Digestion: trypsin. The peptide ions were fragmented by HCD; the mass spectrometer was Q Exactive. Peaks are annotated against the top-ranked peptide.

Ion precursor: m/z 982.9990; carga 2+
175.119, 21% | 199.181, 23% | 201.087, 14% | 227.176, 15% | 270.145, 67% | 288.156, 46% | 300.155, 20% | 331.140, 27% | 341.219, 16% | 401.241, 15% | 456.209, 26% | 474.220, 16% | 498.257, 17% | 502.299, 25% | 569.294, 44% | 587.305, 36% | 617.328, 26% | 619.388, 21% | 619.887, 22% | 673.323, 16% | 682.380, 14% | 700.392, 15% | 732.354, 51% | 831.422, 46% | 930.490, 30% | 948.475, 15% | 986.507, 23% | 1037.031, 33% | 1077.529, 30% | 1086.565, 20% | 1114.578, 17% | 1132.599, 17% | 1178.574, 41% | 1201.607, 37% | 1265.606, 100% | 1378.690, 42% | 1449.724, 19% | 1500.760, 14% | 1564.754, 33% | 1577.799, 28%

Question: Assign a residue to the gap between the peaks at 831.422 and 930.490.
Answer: Between the peaks lies a gap of 99.068, matching valine (V), for which the residue mass is 99.068.

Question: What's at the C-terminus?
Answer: K, that is, lysine.

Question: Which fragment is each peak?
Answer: y(4) (502.299); y(5) (617.328); y(6) (732.354); y(7) (831.422); y(8) (930.490); y(9) (1077.529); y(10) (1178.574); y(11) (1265.606); y(12) (1378.690); y(13) (1449.724); y(14) (1564.754); b(3) (288.156); b(4) (401.241); b(6) (587.305); b(7) (700.392); y(10)-CH4SO (1114.578); y(11)-CH4SO (1201.607); y(14)-CH4SO (1500.760); b(3)-H2O (270.145); b(5)-H2O (498.257); b(6)-H2O (569.294); b(7)-H2O (682.380); II-CO internal (199.181); II internal (227.176); IDA internal (300.155)

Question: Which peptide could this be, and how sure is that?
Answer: SSIIDALSTM(ox)VVDDNQLK (prob. 99%)

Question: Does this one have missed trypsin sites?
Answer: Missed cleavages: none.